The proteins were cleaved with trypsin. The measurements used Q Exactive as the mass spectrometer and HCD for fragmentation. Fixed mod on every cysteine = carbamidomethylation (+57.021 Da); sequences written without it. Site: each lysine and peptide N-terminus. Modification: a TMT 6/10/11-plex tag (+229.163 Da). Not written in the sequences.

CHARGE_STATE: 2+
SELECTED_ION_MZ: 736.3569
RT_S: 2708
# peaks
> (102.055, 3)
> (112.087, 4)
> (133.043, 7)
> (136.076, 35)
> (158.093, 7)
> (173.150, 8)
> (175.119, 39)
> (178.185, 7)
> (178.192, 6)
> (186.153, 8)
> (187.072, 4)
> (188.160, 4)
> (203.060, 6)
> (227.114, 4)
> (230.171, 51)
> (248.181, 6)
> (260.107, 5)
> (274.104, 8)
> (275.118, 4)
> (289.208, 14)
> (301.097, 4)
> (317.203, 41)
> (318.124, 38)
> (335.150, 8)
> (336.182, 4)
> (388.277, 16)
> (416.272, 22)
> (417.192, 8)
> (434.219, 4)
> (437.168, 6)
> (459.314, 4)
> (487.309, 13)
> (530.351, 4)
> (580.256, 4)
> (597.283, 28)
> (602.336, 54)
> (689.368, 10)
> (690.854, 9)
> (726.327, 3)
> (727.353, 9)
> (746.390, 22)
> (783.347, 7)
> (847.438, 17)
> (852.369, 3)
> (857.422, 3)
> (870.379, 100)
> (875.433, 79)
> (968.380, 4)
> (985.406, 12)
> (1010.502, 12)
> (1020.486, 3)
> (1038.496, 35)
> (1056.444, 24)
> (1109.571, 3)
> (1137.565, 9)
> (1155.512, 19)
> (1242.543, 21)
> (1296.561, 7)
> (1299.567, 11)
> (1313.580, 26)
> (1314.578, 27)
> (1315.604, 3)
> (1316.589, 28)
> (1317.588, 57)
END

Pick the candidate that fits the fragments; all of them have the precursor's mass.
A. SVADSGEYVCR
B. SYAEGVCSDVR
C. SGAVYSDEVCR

SVADSGEYVCR, candidate A. Per candidate, the matched b and y ions number 19 for A, 3 for B and 7 for C.

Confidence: almost certain
What each peak is:
ion	m/z
immonium E	102.055
immonium R-NH3	112.087
immonium C(cam)	133.043
immonium Y	136.076
y1-NH3	158.093
y1	175.119
int AD	187.072
intact tag	230.171
int VC	260.107
int ADS	274.104
a1	289.208
b1	317.203
y2-NH3	318.124
y2	335.150
a2	388.277
b2	416.272
y3-NH3	417.192
y3	434.219
int SGEY	437.168
a3	459.314
b3	487.309
y4-NH3	580.256
y4	597.283
b4	602.336
b5	689.368
y5	726.327
parent-H2O++	727.353
b6	746.390
y6	783.347
a7	847.438
y7-H2O	852.369
b7-H2O	857.422
y7	870.379
b7	875.433
y8-NH3	968.380
y8	985.406
a8	1010.502
b8-H2O	1020.486
b8	1038.496
y9	1056.444
a9	1109.571
b9	1137.565
y10	1155.512